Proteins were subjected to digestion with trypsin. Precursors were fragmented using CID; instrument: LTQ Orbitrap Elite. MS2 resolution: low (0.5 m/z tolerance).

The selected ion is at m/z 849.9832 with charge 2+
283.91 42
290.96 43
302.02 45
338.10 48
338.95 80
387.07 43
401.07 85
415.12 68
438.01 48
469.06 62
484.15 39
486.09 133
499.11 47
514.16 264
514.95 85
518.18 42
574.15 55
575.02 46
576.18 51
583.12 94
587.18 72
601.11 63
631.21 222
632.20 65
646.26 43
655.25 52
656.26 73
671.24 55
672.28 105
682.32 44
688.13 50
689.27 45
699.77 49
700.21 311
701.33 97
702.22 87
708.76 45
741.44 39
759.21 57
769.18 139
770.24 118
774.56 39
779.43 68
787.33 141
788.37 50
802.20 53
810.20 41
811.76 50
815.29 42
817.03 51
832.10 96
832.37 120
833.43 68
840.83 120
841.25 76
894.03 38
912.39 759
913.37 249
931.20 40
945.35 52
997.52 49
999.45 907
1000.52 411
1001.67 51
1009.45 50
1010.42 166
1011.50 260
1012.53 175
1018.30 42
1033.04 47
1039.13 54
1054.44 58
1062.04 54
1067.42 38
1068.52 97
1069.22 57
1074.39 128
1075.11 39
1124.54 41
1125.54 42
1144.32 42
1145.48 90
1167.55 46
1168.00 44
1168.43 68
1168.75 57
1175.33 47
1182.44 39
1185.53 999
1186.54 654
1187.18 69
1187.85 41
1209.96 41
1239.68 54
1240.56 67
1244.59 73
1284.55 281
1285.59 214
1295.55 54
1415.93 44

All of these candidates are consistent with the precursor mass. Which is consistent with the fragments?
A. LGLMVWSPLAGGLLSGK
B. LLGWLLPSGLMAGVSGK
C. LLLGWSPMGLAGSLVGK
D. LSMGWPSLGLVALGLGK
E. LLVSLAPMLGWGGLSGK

Candidate A: LGLMVWSPLAGGLLSGK. Count of matched b and y ions: 21 for A, 6 for B, 5 for C, 7 for D and 5 for E.

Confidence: near certain, 99%
Assigned peaks: 290.96 y3, 415.12 b4, 486.09 a5, 514.16 b5, 574.15 y6, 631.21 y7, 632.20 y7 M+1, 672.28 a6, 682.32 b6-H2O, 700.21 b6, 701.33 b6 M+1, 759.21 a7, 769.18 b7-H2O, 787.33 b7, 788.37 b7 M+1, 815.29 y9, 840.83 prec-H2O 2+, 912.39 y10, 913.37 y10 M+1, 997.52 b9, 999.45 y11, 1000.52 y11 M+1, 1068.52 b10, 1125.54 b11, 1167.55 y12-H2O, 1182.44 b12, 1185.53 y12, 1186.54 y12 M+1, 1284.55 y13, 1285.59 y13 M+1, 1295.55 b13